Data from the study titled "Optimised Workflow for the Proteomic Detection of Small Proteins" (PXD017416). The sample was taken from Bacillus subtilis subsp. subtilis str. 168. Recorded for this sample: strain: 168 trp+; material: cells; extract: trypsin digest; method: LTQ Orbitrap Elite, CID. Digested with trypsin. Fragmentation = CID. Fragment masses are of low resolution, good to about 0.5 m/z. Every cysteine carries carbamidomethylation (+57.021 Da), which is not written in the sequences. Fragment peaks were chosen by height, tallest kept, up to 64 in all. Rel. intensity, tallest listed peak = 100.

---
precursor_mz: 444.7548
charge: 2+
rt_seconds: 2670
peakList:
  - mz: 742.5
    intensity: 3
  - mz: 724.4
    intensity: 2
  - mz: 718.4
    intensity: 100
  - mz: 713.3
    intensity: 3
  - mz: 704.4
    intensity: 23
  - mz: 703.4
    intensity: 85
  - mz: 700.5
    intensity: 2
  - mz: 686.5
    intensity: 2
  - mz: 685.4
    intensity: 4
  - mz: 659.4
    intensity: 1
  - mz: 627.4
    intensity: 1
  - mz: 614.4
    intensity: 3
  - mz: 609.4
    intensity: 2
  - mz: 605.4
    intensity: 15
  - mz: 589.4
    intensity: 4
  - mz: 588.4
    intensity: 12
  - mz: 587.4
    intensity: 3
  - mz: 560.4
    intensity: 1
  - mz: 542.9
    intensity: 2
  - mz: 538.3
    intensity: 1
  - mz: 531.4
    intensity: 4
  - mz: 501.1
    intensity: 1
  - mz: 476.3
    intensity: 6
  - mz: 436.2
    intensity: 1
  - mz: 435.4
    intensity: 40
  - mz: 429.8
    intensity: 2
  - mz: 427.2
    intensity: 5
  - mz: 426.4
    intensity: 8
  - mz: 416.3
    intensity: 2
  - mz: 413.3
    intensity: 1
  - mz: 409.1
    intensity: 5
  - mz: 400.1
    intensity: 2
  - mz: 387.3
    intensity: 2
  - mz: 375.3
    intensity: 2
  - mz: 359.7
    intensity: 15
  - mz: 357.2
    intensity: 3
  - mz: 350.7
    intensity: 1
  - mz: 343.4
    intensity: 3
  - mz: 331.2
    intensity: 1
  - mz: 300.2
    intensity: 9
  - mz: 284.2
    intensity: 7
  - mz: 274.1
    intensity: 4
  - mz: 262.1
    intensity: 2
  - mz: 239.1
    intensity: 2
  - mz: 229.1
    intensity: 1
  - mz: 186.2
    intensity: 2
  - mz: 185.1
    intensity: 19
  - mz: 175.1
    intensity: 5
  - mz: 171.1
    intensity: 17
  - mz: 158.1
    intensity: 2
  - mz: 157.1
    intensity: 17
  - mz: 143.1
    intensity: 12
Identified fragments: 718.4 y6, 435.4 precursor-18^2, 171.1 b2, 605.4 y5, 359.7 y6^2, 588.4 y5-17, 143.1 a2, 284.2 b3, 476.3 y4, 589.4 y5-17 M+1, 587.4 y5-18, 742.5 b7, 357.2 y3-18, 700.5 y6-18, 375.3 y3, 413.3 b4
Assignment: AVIETLDK
Confidence in the match: 99%
Could also be: none in contention
Modified residues: none; Intensity explained: 51%; Cleavages seen: 5 of 7; Protein match: Cysteine desulfurase SufS (sufS, O32164); Taxon: Bacillus subtilis; Precursor neutral mass: 887.495 Da; Stretches of unproven order: A1-V2, L6-D7